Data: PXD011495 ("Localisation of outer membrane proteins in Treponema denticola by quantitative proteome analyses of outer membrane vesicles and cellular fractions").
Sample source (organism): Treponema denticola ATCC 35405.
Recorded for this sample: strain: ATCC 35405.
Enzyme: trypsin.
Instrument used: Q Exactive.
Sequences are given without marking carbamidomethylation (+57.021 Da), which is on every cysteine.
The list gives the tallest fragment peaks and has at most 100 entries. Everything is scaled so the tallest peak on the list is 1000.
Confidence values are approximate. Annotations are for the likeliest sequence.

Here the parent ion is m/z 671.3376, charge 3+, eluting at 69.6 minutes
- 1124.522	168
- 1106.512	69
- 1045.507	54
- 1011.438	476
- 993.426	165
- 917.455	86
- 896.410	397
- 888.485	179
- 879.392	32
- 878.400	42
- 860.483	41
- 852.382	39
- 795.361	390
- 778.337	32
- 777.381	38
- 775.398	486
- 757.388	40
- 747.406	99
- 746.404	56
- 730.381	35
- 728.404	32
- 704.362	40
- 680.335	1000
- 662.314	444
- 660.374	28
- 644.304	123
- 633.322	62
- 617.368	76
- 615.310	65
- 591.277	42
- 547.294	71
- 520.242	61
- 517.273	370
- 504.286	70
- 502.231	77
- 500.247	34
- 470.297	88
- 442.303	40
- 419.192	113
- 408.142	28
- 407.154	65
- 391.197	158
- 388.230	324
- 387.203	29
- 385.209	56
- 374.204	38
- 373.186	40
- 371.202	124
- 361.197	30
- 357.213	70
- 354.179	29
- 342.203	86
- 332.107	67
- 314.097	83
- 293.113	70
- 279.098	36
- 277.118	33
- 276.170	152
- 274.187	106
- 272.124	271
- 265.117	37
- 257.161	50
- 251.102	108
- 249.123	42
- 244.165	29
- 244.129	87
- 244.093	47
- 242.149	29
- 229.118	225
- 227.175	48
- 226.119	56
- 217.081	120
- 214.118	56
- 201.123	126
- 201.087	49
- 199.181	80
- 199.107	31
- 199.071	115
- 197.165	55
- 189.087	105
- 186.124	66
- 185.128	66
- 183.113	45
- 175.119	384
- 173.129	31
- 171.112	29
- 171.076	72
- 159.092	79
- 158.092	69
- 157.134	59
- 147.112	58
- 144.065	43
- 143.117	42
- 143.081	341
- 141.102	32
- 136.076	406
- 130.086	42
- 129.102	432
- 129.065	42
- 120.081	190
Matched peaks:
120.081,immonium F
136.076,immonium Y
143.081,b2
158.092,y1-NH3
175.119,y1
186.124,internal-NV-CO
189.087,internal-DT-CO
199.071,internal-DT-H2O
199.181,internal-II-CO
201.087,internal-AE
201.123,internal-DI-CO
214.118,internal-NV
217.081,internal-DT
227.175,internal-II
229.118,internal-DI
244.093,internal-EN
244.129,a3
249.123,internal-EF-CO
251.102,internal-DY-CO
257.161,y2-NH3
265.117,internal-YE-CO
272.124,b3
274.187,y2
276.170,internal-FK
277.118,internal-EF
279.098,internal-DY
293.113,internal-YE
314.097,internal-DTD-H2O
332.107,internal-DTD
342.203,internal-DII
357.213,internal-KDI
371.202,y3-NH3
388.230,y3
391.197,a4
407.154,internal-YEN
408.142,internal-DYE
419.192,b4
470.297,internal-KDII
500.247,y4-NH3
517.273,y4
520.242,internal-EFKD
644.304,b6-H2O
662.314,b6
680.335,y5
747.406,a7
757.388,b7-H2O
775.398,b7
778.337,y6-NH3
795.361,y6
860.483,a8
878.400,y7-H2O
879.392,y7-NH3
888.485,b8
896.410,y7
993.426,y8-H2O
1011.438,y8
1106.512,y9-H2O
1124.522,y9
Best candidate: AAEFKDIIIDTDYENVR - 0.99
Modifications: none | Elemental formula: C89H138N22O31 | Monoisotopic mass: 2010.9898 Da | Intensity explained: 79% | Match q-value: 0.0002 | Protein: Flagellar synthesis regulator FleN, putative (TDE_1397, Q73MV9) | Protein positions: 73-89 | Observed mass: 2010.991 Da | Order taken from the database: K5-D6